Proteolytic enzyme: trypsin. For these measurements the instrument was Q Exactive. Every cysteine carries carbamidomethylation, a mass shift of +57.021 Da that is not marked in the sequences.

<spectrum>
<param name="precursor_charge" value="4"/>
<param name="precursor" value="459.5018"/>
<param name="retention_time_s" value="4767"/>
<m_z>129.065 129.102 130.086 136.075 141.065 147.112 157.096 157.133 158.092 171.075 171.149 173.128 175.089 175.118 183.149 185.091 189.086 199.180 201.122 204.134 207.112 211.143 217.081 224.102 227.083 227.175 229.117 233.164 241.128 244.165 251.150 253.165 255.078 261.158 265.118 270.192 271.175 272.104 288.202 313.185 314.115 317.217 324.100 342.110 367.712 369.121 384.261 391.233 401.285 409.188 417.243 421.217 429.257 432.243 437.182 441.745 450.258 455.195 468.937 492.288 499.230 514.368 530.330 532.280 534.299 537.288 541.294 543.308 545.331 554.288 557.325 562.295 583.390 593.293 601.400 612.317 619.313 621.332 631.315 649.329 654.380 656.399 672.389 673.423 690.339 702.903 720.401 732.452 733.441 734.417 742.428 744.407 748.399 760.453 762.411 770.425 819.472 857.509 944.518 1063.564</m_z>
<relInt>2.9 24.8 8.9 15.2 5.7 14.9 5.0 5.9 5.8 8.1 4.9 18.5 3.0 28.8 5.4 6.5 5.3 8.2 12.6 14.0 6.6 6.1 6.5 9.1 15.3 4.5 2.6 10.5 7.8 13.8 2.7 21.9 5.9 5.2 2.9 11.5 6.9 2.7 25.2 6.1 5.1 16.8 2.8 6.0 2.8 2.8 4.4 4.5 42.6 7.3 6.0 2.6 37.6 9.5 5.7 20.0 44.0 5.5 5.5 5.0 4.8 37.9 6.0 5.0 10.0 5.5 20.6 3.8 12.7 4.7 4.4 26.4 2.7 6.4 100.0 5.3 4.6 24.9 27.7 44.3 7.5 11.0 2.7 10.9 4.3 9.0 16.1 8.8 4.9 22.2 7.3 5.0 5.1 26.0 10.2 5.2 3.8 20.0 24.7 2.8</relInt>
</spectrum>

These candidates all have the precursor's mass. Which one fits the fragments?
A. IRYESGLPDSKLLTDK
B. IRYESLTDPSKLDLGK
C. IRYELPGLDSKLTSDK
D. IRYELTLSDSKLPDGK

B, IRYESLTDPSKLDLGK. Tally of matched b and y ions: 4 for A, 14 for B, 6 for C and 4 for D.

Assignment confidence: 0.99
Explained peaks: b5 at 649.329, y8(2+) at 429.257, b5-18 at 631.315, b4 at 562.295, y7 at 760.453, a5 at 621.332, y1-18 at 129.102, a6 at 734.417, b2-17 at 253.165, int PSKLD at 541.294, y8 at 857.509, y3 at 317.217, imm(Y) at 136.075, y1 at 147.112, y2 at 204.134, y5 at 545.331, b2 at 270.192, y6-17 at 656.399, y6 at 673.423, b6 at 762.411, a4 at 534.299, y4 at 432.243, y1-17 at 130.086, int PSKLDL at 654.380, int PSK at 313.185, y10(2+) at 537.288, b6-18 at 744.407